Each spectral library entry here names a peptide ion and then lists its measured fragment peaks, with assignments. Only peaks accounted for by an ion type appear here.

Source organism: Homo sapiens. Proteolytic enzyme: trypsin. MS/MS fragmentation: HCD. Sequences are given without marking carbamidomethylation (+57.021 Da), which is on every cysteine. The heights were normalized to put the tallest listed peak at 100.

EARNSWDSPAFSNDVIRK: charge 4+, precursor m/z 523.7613
147.113	10	y1
157.098	8	int. SP-CO
159.092	56	imm W
169.097	29	int. PA
185.092	11	int. SP
256.130	12	int. SPA
303.214	13	y2
363.670	7	b6-H2O(2+)
371.155	7	int. DSPA
382.880	19	y10(3+)
403.198	8	int. SPAF
416.238	12	y7(2+)
416.299	35	y3
453.221	27	b4-H2O
489.772	32	y8(2+)
512.257	19	y13(3+)
515.365	29	y4
530.270	16	a5
540.253	74	b5-H2O
558.263	25	b5
565.308	11	y10-NH3(2+)
573.818	100	y10(2+)
617.335	27	y11(2+)
630.397	21	y5
665.840	8	y12-H2O(2+)
666.345	11	y12-H2O(2+) 13C
674.849	19	y12(2+)
716.353	8	a6
726.331	16	b6-H2O
744.341	12	b6
814.447	14	y7-NH3
831.470	86	y7
841.358	36	b7-H2O
859.371	45	b7
928.398	15	b8-H2O
946.403	17	b8
961.518	10	y8-NH3
978.538	83	y8
1049.575	45	y9
1146.625	9	y10
Conf.: very strong, 99%

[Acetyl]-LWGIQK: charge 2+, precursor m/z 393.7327
128.108	100	a1
129.103	23	y1-H2O
130.087	6	y1-NH3
143.119	6	int. GI-CO
147.114	13	y1
159.093	17	imm W
171.114	11	int. GI
244.110	11	int. WG
257.162	22	y2-H2O
258.146	34	y2-NH3
275.174	28	y2
299.173	5	int. GIQ
307.670	4	y5-NH3(2+)
314.189	17	a2
324.173	5	b2-H2O
342.183	4	b2
357.194	3	int. WGI
388.255	5	y3
399.206	16	b3
445.281	92	y4
485.254	5	int. WGIQ
614.338	5	y5-NH3
631.362	62	y5
Conf.: very strong, 98%

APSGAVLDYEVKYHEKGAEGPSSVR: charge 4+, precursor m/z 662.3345
136.076	8	imm Y
141.102	28	a2
157.097	5	int. PS-CO
169.097	26	b2
175.120	6	y1
185.092	6	int. PS
216.098	15	int. SGA
256.129	5	b3
313.151	8	b4
315.167	8	int. EKG
494.267	5	y10(2+)
548.619	7	y15(3+)
602.326	13	y6
627.316	5	y12(2+)
627.815	6	y12(2+) 13C
644.576	57	y24(4+)
644.826	100	y24(4+) 13C
645.076	75	y24(4+) 13C2
645.990	14	y17(3+)
658.082	9	precursor-NH3(4+)
658.337	5	precursor-NH3(4+) 13C
684.330	8	y18(3+)
708.847	10	y13(2+)
711.368	5	b8
722.029	19	y19(3+)
731.374	7	y7
755.052	11	y20(3+)
755.385	23	y20(3+) 13C
764.384	7	y14-NH3(2+)
772.894	10	y14(2+)
778.730	8	y21(3+)
797.736	19	y22(3+)
822.430	10	y15(2+)
826.748	45	y23(3+)
859.429	25	y9
886.949	7	y16(2+)
968.489	10	y17(2+)
1025.998	15	y18(2+)
1082.536	15	y19(2+)
Conf.: very strong, 99%

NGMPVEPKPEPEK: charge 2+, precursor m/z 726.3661
104.053	30	imm M
129.103	9	y1-H2O
144.077	11	a2
147.113	4	y1
169.134	17	int. PV-CO
172.072	63	b2
197.129	14	int. PV
226.156	11	int. PK
286.086	12	b3-NH3
303.112	53	b3
326.173	20	int. PVE
373.209	25	y3
452.247	3	int. EPKP
468.249	3	y8-H2O(2+)
575.311	61	y10(2+)
599.304	22	y5
717.851	3	precursor-NH3(2+)
824.450	52	y7
935.491	12	y8-H2O
953.490	13	y8
1149.616	100	y10
Conf.: very strong, 99%